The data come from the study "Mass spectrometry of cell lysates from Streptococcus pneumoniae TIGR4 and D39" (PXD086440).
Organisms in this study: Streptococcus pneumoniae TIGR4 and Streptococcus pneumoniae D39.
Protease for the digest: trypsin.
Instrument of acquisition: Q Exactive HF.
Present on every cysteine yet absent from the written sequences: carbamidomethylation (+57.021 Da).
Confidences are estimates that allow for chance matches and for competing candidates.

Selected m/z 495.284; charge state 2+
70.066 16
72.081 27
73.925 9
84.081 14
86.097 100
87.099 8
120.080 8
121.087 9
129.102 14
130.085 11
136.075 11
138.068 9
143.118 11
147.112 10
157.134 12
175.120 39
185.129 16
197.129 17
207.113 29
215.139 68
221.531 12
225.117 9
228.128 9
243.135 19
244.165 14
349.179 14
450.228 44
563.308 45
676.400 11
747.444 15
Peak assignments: Imm-L/I (86.097), a2 (215.139), y5 (563.308), y4 (450.228), y1 (175.120), b2 (243.135), int. IA (185.129), y7 (747.444), y3 (349.179), int. IA-CO (157.134), y6 (676.400), Imm-L/I+i (87.099)
Peptide candidates:
1. EIALLTSSR, near certain
Modifications: none
Molecular formula: C42H76N12O15
Bond coverage: 6 of 8
Taxon: Streptococcus pneumoniae
Order taken from the database: E1-I2